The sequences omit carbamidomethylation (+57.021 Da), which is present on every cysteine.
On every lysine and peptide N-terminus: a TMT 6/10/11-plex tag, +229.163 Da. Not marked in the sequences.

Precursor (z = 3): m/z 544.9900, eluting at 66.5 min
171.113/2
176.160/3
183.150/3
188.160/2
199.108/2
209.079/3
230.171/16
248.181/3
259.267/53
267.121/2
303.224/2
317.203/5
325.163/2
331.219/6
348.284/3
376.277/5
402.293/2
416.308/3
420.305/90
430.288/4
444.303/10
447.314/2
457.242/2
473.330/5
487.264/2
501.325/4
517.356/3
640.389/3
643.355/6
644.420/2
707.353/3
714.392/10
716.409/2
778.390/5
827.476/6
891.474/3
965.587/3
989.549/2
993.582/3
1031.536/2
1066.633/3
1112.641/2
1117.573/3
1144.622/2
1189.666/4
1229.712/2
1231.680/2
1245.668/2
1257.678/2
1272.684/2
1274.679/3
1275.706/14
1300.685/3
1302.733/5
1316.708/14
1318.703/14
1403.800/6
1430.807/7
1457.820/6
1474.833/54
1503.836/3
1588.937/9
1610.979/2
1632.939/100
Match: TITVVVETYK and a sodium ion in place of a proton (+21.982 Da), position not fixed by the fragments
Assignment confidence: outside chance, 15%
Could also be: TLLSEAADRAK, outside chance, 10%
The fragments do not clearly separate these candidates.
Ions assigned (top candidate):
230.171: whole tag
444.303: b2
331.219: b1
376.277: y1
1189.666: y8
640.389: y3
517.356: a3
993.582: b7
965.587: a7
416.308: a2
989.549: y6
644.420: b4
303.224: a1

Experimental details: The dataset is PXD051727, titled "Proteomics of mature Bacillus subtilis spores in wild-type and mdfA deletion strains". The sample was prepared from Bacillus subtilis PY79. Recorded for this sample: strain: PY79; material: mature spores; extract: high pH reversed-phase peptide fraction; fraction: 5. Enzyme used for proteolysis: trypsin. The measurements were made on Orbitrap Fusion.